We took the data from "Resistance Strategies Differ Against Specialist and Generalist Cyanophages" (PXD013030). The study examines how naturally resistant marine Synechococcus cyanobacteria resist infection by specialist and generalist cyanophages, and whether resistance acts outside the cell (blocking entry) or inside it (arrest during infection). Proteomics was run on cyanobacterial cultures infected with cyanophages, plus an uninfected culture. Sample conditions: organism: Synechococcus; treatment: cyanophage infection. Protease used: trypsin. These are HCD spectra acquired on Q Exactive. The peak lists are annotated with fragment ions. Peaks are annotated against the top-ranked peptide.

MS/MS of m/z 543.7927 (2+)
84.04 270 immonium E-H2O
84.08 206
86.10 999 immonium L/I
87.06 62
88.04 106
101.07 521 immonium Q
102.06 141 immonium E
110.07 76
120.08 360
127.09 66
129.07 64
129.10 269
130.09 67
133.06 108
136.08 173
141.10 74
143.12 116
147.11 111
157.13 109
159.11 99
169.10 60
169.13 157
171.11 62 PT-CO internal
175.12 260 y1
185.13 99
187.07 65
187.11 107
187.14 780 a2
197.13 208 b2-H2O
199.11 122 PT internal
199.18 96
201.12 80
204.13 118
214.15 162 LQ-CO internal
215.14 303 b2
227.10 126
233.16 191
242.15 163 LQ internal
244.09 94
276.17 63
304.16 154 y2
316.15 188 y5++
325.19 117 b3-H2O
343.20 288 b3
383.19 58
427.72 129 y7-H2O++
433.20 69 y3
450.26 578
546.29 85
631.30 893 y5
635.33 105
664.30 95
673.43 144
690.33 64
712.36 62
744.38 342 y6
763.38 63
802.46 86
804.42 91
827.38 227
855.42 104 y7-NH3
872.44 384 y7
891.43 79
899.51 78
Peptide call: TLQLPTEER
How sure: 99%
Elemental formula: C46H79N13O17 | Calculated mass: 1085.5717 Da | Error: -0.8 ppm | Explained intensity: 56% | Bond coverage: 6 of 8 | Precursor neutral mass: 1085.571 Da | Termini: one end was not made by the enzyme